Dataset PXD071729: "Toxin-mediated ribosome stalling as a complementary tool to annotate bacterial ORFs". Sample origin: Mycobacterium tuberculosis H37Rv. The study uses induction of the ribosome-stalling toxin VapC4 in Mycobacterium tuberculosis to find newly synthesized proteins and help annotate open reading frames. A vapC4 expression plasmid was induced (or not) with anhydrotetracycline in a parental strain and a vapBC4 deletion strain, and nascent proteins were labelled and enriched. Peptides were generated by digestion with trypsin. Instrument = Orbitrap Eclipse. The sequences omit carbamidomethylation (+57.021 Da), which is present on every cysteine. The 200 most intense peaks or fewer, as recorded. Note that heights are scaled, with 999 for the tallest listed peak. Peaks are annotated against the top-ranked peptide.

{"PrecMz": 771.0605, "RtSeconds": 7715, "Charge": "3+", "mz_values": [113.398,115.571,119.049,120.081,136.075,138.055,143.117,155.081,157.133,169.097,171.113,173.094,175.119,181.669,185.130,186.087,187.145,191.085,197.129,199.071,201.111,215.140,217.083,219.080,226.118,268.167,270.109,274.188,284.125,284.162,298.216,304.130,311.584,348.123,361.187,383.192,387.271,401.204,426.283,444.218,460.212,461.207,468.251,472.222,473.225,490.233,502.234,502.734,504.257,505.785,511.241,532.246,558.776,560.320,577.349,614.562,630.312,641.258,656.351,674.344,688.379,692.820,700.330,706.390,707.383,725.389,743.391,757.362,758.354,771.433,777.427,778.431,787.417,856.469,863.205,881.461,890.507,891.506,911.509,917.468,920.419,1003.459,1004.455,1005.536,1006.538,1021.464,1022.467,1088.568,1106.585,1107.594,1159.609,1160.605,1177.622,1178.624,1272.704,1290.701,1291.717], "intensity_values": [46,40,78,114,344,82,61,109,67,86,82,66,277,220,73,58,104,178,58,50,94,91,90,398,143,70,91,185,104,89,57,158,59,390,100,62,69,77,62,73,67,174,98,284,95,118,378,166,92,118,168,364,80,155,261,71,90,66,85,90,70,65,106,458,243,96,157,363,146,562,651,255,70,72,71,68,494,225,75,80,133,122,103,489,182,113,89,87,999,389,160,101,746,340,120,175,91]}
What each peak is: 175.12 = y1 +R | 274.19 = y2 +V | 387.27 = y3 +L | 577.35 = y4 +W(+3.99) | 706.39 = y5 +E | 777.43 = y6 +A | 890.51 = y7 +L | 1005.54 = y8 +D | 1106.59 = y9 +T | 1177.62 = y10 +A | 1290.70 = y11 +L | 219.08 = b2 +M(+15.99)A | 348.12 = b3 +E | 461.21 = b4 +L | 532.25 = b5 +A | 700.33 = b7 +PA | 757.36 = b8 +G | 920.42 = b9 +Y | 1021.46 = b10 +T | 560.32 = y4-NH3 | 688.38 = y5-H2O | 1088.57 = y9-H2O | 1159.61 = y10-H2O | 1272.70 = y11-H2O | 881.46 = y16-H2O^2 | 917.47 = y17-NH3^2 | 155.08 = b2-CH4SO | 284.13 = b3-CH4SO | 1003.46 = b10-H2O | 191.09 = a2 | 157.13 = internal-LA-CO | 169.10 = internal-AP | 173.09 = internal-AT | 185.13 = internal-LA | 187.15 = internal-TL-CO | 197.13 = internal-TL-H2O | 199.07 = internal-TD-H2O | 215.14 = internal-TL | 217.08 = internal-TD | 226.12 = internal-PAG | 401.20 = internal-LATD | 490.23 = internal-PAGYT | 136.08 = imm. Y | 778.43 = y6 M+1 | 891.51 = y7 M+1 | 1004.46 = b10-H2O M+1 | 1006.54 = y8 M+1 | 1022.47 = b10 M+1 | 1107.59 = y9 M+1 | 1160.61 = y10-H2O M+1 | 1178.62 = y10 M+1
Candidate: M(+15.99)AELAPAGYTLATDLAEW(+3.99)LVR
Posterior probability: 90%
Molecular formula: C103H163N25O33S | Theoretical neutral mass: 2310.1566 Da | Mass error: +1.3 ppm | Intensity explained: 68% | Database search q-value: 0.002 | Protein match: Argininosuccinate lyase (argH, P9WPY7) | Residues the ladder does not order: M1-A2, P6-A7